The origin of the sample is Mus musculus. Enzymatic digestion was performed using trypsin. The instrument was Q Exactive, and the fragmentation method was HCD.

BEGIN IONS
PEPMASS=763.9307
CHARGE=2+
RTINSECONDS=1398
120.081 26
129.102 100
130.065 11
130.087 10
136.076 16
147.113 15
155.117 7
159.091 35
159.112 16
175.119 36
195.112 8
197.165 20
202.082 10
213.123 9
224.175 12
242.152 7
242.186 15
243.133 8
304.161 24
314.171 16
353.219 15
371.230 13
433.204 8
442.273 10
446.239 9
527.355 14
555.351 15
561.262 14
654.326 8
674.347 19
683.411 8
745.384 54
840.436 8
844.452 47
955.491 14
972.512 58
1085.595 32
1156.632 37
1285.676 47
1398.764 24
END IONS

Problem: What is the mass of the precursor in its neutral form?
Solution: 1525.847 Da, which is the difference m/z − 1.00728 multiplied by 2.

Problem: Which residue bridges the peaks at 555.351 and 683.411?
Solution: Observed 128.060, residue mass 128.059, matched to glutamine (Q).

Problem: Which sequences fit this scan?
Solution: KLEALQVALQEER
ID confidence: 99%

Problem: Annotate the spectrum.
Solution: y1 at 175.119, y2 at 304.161, y3 at 433.204, y4 at 561.262, y5 at 674.347, y6 at 745.384, y7 at 844.452, y8 at 972.512, y9 at 1085.595, y10 at 1156.632, y11 at 1285.676, y12 at 1398.764, b2 at 242.186, b3 at 371.230, b5 at 555.351, b6 at 683.411, y8-NH3 at 955.491, b2-H2O at 224.175, b3-H2O at 353.219, a5 at 527.355, int LQ at 242.152, int LE at 243.133, int LEA at 314.171

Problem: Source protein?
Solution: Centrobin (Cntrob, Q8CB62), residues 342 to 354.

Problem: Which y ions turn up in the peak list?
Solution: y1, y2, y3, y4, y5, y6, y7, y8, y9, y10, y11 and y12.

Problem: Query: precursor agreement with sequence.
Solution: The expected m/z is 763.9305, making the error +0.3 ppm.